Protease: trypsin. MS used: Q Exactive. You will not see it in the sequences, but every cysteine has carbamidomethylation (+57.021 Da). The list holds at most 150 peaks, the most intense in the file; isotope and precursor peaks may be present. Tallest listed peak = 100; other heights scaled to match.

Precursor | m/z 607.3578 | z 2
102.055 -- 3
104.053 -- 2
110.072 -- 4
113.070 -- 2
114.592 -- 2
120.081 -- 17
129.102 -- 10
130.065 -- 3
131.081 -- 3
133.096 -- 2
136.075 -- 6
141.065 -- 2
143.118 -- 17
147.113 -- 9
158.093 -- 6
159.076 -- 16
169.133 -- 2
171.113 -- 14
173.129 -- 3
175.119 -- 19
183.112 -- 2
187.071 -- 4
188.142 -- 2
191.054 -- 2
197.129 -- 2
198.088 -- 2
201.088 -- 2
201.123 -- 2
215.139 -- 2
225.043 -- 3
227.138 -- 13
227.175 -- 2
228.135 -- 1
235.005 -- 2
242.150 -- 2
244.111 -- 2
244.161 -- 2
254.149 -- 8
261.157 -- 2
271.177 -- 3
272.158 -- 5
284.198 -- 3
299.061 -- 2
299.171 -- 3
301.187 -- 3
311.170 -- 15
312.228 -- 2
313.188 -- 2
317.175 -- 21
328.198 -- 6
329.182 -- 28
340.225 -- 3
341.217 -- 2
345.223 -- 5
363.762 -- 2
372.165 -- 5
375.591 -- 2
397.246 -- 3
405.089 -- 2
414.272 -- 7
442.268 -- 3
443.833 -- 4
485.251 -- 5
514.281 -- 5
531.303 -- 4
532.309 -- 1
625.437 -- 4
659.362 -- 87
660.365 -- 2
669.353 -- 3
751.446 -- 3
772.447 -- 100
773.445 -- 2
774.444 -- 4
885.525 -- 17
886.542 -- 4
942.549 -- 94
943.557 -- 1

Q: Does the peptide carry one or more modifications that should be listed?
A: None.

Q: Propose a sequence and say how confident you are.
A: TGIGIIGAWGLR
Conf.: very strong

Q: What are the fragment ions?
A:
y7 772.45
y9 942.55
y6 659.36
b4 329.18
y1 175.12
internal-GI-CO 143.12
y8 885.53
b2 159.08
b4-H2O 311.17
internal-GI 171.11
b3-H2O 254.15
a5 414.27
y1-NH3 158.09
y3-NH3 328.20
b3 272.16
y4-NH3 514.28
y3 345.22
internal-GAWG 372.17
y4 531.30
internal-IGI 284.20
y2-NH3 271.18
a4 301.19
b5 442.27
a2 131.08
internal-IGA 242.15
b2-H2O 141.07
internal-II 227.18
internal-GIGI 341.22
y6 iso1 660.37
y7 iso1 773.45
y4 iso1 532.31
internal-GIG 228.14
y9 iso1 943.56

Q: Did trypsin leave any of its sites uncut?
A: Missed sites: 0.